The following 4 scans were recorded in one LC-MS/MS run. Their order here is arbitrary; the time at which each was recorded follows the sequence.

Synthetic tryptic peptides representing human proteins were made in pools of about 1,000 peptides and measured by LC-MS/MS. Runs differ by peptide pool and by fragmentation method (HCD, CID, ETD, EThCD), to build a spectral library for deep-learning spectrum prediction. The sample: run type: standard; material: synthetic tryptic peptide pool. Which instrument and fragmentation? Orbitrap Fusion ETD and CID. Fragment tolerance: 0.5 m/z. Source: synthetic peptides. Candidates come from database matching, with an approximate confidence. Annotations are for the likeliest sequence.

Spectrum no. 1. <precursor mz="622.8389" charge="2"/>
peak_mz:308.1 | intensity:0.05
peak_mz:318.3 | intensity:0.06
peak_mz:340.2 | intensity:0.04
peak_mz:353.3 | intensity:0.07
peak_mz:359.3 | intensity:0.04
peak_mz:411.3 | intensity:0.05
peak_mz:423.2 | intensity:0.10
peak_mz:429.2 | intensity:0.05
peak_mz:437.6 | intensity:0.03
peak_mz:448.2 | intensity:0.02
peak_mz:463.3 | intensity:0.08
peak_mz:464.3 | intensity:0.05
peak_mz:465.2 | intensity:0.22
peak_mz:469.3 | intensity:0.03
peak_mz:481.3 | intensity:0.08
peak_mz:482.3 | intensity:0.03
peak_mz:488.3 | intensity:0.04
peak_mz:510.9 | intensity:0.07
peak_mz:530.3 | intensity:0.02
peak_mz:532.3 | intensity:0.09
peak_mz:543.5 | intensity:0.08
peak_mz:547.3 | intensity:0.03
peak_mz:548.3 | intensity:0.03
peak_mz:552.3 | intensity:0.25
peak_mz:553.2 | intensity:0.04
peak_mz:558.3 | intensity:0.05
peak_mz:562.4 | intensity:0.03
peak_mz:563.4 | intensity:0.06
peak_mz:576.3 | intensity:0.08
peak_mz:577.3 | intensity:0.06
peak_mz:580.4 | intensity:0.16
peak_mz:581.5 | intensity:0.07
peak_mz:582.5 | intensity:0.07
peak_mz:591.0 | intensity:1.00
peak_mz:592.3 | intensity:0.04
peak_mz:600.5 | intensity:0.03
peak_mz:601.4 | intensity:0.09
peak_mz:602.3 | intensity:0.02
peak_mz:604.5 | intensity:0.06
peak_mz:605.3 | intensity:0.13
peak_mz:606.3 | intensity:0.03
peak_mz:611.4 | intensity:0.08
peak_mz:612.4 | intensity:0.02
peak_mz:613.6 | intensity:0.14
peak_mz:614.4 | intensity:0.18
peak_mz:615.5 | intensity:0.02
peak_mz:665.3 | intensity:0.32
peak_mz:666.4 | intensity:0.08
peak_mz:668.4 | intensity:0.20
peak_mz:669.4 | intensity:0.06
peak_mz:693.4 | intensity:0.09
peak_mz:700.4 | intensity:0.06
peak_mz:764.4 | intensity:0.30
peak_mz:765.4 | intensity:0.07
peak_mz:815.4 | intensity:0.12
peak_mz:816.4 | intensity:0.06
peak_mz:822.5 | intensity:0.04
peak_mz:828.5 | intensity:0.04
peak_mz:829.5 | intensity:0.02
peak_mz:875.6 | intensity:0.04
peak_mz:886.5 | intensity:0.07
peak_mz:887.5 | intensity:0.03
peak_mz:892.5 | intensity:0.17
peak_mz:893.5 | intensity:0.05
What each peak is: 423.2 -> y3 +TM[Oxidation]R, 552.3 -> y4 +E, 665.3 -> y5 +I, 764.4 -> y6 +V, 892.5 -> y7 +Q, 353.3 -> b3 +[Gln->pyro-Glu]-QLK, 481.3 -> b4 +Q, 580.4 -> b5 +V, 693.4 -> b6 +I, 822.5 -> b7 +E, 463.3 -> b4-H2O, 562.4 -> b5-H2O, 563.4 -> b5-NH3, 613.6 -> prec-H2O++, 482.3 -> b4 iso1, 553.2 -> y4 iso1, 581.5 -> b5 iso1, 666.4 -> y5 iso1, 765.4 -> y6 iso1, 893.5 -> y7 iso1
ID: [Gln->pyro-Glu]-QLKQVIETM[Oxidation]R
Certainty: confident
Close rivals: nothing close
RT: 31.3 min

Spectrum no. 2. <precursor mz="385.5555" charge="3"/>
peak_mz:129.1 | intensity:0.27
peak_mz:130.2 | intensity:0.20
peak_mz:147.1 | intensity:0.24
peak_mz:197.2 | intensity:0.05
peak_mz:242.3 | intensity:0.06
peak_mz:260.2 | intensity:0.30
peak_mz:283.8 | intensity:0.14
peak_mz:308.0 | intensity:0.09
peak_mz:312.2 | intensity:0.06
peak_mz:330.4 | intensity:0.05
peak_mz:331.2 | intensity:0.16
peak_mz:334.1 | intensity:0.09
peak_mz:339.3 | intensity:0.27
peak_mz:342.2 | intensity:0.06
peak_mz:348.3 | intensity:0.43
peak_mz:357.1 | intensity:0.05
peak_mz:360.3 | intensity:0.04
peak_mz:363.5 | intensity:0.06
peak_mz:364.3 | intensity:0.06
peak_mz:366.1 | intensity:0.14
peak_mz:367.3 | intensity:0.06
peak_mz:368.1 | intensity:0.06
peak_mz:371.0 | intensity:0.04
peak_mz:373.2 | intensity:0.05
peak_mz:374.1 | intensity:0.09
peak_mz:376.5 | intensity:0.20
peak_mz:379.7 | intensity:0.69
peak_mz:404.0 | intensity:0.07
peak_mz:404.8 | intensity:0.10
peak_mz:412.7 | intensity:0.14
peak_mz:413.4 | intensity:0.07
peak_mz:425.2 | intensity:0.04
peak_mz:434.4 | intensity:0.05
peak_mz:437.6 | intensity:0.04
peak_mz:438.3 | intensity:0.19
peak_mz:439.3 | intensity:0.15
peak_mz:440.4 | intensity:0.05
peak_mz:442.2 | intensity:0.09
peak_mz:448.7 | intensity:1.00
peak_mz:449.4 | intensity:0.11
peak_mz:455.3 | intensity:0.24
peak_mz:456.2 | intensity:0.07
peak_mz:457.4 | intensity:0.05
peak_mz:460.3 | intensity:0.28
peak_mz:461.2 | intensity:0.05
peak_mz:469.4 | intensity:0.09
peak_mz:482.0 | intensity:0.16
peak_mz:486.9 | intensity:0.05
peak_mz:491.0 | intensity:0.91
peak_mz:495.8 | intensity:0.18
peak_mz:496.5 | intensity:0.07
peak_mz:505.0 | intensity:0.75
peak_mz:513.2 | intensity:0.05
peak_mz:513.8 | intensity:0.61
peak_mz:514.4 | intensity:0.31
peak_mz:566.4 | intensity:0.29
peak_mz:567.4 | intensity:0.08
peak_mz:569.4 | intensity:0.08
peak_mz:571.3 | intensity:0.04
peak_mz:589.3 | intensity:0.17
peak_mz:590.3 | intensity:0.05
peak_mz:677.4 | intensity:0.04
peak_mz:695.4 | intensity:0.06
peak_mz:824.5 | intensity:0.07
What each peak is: 147.1 -> y1 +K, 260.2 -> y2 +L, 331.2 -> y3 +A, 460.3 -> y4 +E, 589.3 -> y5 +E, 438.3 -> b4, 566.4 -> b5 +K, 283.8 -> b5++, 695.4 -> b6 +E, 348.3 -> b6++, 824.5 -> b7 +E, 412.7 -> b7++, 448.7 -> b8++ +A, 505.0 -> b9++ +L, 129.1 -> y1-H2O, 242.3 -> y2-H2O, 442.2 -> y4-H2O, 364.3 -> b3-NH3, 677.4 -> b6-H2O, 339.3 -> b6-H2O++, 495.8 -> b9-H2O++, 197.2 -> a2, 379.7 -> prec-H2O+++, 461.2 -> y4 iso1, 567.4 -> b5 iso1, 590.3 -> y5 iso1
ID: [Gln->pyro-Glu]-QLRGKEEALK
Certainty: confident
Close rivals: nothing close
RT: 19.7 min

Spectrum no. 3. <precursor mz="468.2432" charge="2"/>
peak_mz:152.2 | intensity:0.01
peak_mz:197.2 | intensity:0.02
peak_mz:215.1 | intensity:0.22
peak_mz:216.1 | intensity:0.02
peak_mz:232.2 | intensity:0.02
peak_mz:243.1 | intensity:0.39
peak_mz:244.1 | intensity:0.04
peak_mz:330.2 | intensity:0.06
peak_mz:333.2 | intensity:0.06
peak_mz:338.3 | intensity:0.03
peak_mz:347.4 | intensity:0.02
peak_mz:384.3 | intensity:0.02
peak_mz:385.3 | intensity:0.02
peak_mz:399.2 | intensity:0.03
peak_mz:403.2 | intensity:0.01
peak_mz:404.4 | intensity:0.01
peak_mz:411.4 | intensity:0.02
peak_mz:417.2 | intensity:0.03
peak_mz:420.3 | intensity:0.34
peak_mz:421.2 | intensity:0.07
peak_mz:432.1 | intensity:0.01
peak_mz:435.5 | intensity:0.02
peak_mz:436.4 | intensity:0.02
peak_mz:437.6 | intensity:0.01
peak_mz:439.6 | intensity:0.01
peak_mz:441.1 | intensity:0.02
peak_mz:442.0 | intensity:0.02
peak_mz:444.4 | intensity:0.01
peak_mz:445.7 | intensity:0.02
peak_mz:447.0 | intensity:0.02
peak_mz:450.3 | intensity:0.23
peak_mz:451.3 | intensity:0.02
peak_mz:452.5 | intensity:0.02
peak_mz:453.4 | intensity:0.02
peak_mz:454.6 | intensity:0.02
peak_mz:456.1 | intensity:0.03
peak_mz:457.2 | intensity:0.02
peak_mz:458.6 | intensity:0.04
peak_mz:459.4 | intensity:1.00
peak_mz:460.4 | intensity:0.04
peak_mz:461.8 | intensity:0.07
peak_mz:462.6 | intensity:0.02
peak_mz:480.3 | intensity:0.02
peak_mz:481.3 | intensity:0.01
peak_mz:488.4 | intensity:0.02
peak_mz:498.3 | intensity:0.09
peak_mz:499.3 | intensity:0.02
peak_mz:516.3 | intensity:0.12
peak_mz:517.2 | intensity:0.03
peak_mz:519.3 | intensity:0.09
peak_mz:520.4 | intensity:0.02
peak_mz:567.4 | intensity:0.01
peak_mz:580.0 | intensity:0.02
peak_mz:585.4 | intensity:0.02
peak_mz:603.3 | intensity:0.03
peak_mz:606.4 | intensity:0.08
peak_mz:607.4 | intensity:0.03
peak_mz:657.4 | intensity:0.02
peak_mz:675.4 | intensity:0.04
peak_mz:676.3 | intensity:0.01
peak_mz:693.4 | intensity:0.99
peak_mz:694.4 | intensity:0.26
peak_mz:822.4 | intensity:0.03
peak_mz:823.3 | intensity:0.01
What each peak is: 232.2 -> y2 +GR, 333.2 -> y3 +T, 420.3 -> y4 +S, 519.3 -> y5 +V, 606.4 -> y6 +S, 693.4 -> y7 +S, 822.4 -> y8 +E, 243.1 -> b2 +LE, 330.2 -> b3 +S, 417.2 -> b4 +S, 516.3 -> b5 +V, 603.3 -> b6 +S, 675.4 -> y7-H2O, 399.2 -> b4-H2O, 498.3 -> b5-H2O, 215.1 -> a2 or y2-NH3, 459.4 -> prec-H2O++, 421.2 -> y4 iso1, 517.2 -> b5 iso1, 520.4 -> y5 iso1, 607.4 -> y6 iso1, 694.4 -> y7 iso1, 823.3 -> y8 iso1
ID: LESSVSTGR
Certainty: confident
Close rivals: nothing close
RT: 15.0 min

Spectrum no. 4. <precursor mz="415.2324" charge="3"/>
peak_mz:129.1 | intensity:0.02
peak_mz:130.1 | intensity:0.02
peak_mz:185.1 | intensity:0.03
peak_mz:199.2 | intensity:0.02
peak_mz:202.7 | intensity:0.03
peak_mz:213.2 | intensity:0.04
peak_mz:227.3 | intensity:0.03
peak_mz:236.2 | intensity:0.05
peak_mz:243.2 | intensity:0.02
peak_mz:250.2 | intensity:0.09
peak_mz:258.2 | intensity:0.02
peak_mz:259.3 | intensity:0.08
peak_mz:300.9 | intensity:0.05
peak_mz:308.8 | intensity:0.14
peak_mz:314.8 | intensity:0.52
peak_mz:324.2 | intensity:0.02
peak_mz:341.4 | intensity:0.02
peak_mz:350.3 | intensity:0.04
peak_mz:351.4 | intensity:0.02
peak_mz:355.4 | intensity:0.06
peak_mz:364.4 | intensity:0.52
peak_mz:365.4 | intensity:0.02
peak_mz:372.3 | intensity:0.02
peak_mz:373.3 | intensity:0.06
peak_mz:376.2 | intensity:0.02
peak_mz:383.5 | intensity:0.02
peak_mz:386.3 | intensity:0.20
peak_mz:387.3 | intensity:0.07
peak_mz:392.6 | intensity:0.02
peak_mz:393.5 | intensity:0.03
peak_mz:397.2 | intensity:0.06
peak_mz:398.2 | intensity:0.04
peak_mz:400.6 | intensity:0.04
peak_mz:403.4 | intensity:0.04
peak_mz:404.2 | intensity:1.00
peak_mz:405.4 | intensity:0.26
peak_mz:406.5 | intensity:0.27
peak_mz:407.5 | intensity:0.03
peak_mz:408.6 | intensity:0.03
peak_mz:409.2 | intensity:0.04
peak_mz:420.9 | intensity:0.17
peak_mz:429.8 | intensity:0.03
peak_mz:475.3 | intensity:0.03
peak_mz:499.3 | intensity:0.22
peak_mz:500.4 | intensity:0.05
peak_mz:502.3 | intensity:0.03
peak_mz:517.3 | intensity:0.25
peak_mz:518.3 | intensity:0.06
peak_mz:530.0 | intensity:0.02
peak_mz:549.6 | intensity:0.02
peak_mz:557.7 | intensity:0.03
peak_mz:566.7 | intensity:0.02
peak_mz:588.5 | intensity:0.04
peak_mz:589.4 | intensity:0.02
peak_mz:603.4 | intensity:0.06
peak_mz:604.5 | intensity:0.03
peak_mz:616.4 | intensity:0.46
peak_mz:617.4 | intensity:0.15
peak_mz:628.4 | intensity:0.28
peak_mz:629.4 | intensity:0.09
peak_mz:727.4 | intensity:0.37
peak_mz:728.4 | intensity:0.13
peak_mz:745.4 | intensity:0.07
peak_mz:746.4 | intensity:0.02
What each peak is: 404.2 -> y3 +PC[Carbamidomethyl]K, 517.3 -> y4 +I, 616.4 -> y5 +V, 308.8 -> y5++, 745.4 -> y6 +E, 373.3 -> y6++, 429.8 -> y7++ +I, 258.2 -> b2 +RT, 386.3 -> b3 +Q, 499.3 -> b4 +I, 250.2 -> b4++, 628.4 -> b5 +E, 314.8 -> b5++, 727.4 -> b6 +V, 364.4 -> b6++, 420.9 -> b7++ or y7-H2O++, 518.3 -> y4 iso1, 617.4 -> y5 iso1, 629.4 -> b5 iso1, 728.4 -> b6 iso1, 746.4 -> y6 iso1
ID: RTQIEVIPC[Carbamidomethyl]K
Certainty: confident
Close rivals: nothing close
RT: 25.9 min